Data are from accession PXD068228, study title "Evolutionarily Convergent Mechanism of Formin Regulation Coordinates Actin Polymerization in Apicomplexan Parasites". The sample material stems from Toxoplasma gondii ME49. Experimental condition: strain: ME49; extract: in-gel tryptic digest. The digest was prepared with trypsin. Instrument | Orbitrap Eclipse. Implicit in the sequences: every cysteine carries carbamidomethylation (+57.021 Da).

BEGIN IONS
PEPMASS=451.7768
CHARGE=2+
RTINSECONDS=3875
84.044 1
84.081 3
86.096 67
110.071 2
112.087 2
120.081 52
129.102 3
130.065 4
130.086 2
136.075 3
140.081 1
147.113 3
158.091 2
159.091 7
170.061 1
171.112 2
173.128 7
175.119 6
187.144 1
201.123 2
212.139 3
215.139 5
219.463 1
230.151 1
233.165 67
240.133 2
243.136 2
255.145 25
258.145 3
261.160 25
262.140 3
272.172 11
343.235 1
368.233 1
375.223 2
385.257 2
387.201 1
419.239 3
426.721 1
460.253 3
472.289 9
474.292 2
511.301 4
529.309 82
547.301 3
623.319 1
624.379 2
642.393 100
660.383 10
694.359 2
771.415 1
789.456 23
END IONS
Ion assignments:
642.393: y6
529.309: y5
233.165: a2
86.096: Imm-L/I
120.081: Imm-F
261.160: b2
255.145: y2-NH3
789.456: y7
272.172: y2
472.289: y4
173.128: int. SI-CO
175.119: y1
511.301: y5-H2O
258.145: int. IGS
201.123: int. SI
624.379: y6-H2O
171.112: int. IG
158.091: y1-NH3
240.133: int. IGS-H2O
385.257: y3
112.087: Imm-R-NH3
368.233: y3-NH3
Suggested sequence: LFIGSIPR
Match probability: 0.99
Chemical formula: C43H71N11O10
Precursor error: +0.6 ppm
Intensity explained: 86%
Bonds covered: 7 of 7
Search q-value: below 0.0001
Precursor neutral mass: 901.539 Da
Order not fixed by the main ion series: none